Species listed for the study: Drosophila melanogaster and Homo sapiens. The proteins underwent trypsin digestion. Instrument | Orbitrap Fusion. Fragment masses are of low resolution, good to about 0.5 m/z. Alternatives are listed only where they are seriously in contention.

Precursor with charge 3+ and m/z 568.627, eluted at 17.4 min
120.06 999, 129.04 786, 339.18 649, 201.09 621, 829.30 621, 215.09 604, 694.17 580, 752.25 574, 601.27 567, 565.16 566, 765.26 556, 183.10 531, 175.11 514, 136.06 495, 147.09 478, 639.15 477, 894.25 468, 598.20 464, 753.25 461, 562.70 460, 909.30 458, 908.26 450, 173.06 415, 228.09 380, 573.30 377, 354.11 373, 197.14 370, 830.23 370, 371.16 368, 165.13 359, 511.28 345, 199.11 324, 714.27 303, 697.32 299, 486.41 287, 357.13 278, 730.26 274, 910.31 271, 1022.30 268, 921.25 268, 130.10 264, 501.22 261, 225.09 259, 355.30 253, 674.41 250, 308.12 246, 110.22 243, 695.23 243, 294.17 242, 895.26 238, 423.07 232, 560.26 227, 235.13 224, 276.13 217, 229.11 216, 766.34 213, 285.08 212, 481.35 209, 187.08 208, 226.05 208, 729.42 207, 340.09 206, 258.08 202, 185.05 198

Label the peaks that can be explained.
175.11: y1 +R; 501.22: y4 +NLV; 573.30: y10++; 639.15: y11++ +M; 674.41: y12++ +A; 357.13: b3 +EVQ; 765.26: b14++; 729.42: y13-H2O++; 201.09: a2; 562.70: precursor-H2O+++; 110.22: immonium H

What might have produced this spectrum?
{"EVQAMHALDHANLVR": "99%"}

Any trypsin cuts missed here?
None were missed.

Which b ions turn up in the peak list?
b3 and b14.

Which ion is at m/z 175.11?
Peak m/z 175.11 -> y1: the last residue (R), charge 1+.

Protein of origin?
Activated Cdc42 kinase Ack (Ack, Q9VZI2, Drosophila melanogaster), residues 175 to 189.